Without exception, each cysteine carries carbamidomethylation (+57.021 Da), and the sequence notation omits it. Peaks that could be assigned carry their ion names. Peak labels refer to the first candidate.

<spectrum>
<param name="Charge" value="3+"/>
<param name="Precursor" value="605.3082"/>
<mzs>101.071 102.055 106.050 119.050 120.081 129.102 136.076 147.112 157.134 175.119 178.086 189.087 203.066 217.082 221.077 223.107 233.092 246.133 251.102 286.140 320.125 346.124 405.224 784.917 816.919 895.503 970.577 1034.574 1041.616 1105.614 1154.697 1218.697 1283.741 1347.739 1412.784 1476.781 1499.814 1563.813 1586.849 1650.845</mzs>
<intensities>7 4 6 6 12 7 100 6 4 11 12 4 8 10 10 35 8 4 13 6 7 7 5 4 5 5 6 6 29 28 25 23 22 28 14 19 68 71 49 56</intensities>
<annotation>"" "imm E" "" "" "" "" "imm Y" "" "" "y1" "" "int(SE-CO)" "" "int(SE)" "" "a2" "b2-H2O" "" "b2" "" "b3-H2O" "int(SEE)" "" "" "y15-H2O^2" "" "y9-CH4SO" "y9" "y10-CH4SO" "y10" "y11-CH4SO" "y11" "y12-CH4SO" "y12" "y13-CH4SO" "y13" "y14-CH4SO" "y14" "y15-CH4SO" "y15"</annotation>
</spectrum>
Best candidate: YSSEEIAM(+15.99)ATVTALRR
Confidence in the match: 0.99
Modifications: oxidation on M8
Calculated monoisotopic mass: 1812.9040 Da
Precursor error: -0.7 ppm
Bond coverage: 8 of 15
Neutral mass: 1812.903 Da
Order not shown by the fragments: M8-R15

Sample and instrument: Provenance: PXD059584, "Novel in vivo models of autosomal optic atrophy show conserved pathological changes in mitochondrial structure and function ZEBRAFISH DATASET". The sample material stems from Danio rerio. Proteins were cut into peptides with trypsin. Instrument of acquisition: Q Exactive. These are deconvoluted peaks, so an ion of higher charge, the precursor included, can appear at its 1+ m/z.